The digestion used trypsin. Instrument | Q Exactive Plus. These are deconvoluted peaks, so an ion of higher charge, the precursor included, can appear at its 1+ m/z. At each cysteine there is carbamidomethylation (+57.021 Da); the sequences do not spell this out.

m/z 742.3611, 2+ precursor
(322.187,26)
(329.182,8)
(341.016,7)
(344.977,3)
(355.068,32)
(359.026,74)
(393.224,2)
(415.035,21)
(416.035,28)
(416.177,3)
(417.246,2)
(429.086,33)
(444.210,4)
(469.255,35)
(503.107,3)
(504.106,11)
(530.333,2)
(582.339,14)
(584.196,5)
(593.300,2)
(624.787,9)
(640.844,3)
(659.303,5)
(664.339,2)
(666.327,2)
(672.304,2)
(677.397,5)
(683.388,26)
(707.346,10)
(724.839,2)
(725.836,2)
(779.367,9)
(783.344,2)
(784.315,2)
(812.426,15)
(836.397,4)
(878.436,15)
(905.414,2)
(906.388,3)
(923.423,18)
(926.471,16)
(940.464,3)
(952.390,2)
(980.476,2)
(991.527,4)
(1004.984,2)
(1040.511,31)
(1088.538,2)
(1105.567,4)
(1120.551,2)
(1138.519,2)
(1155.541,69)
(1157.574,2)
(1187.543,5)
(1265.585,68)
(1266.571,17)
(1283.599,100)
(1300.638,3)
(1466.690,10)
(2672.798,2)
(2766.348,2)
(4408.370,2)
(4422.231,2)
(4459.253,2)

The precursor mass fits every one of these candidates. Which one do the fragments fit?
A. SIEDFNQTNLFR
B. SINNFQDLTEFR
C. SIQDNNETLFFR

Option: C; peptide: SIQDNNETLFFR. The counts of b and y ions that match are 2 for A, 2 for B and 11 for C.

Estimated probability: 99%
Ions assigned: y2 322.187, b3 329.182, b4 444.210, y3 469.255, y4 582.339, y5 683.388, b7-NH3 784.315, y6 812.426, y7 926.471, y8 1040.511, y9-NH3 1138.519, y9 1155.541, y10-H2O 1265.585, y10-NH3 1266.571, y10 1283.599